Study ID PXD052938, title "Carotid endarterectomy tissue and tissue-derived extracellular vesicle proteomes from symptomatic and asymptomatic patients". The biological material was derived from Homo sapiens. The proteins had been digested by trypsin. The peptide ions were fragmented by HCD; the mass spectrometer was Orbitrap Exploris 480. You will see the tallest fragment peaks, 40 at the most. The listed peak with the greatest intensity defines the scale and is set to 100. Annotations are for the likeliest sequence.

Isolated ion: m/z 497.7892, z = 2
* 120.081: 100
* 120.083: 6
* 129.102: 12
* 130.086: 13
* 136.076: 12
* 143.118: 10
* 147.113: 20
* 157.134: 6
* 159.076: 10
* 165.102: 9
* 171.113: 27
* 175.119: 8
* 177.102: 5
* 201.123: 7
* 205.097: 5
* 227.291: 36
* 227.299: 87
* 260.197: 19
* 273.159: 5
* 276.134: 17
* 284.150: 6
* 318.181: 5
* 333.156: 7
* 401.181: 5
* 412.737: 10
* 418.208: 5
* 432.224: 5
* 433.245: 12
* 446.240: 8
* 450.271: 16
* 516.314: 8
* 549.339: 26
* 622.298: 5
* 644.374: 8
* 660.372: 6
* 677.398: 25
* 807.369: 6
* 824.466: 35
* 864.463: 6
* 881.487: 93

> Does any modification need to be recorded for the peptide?
Yes, record oxidation to kynurenine on W6.

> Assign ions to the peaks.
120.081 (imm(F)), 129.102 (y1-H2O), 130.086 (y1-NH3), 143.118 (a2), 147.113 (y1), 171.113 (b2), 177.102 (GF-CO internal), 205.097 (GF internal), 260.197 (y2), 276.134 (FQ internal), 318.181 (b3), 333.156 (GFQ internal), 412.737 (y6 2+), 418.208 (QVW(kyn) internal), 432.224 (GFQV internal), 433.245 (y3-NH3), 446.240 (b4), 450.271 (y3), 549.339 (y4), 660.372 (y5-NH3), 677.398 (y5), 824.466 (y6), 864.463 (y7-NH3), 881.487 (y7)

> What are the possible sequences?
LGFQVW(kyn)LK
How sure: strong

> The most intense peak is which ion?
m/z 120.081, ion imm(F), the immonium ion of phenylalanine.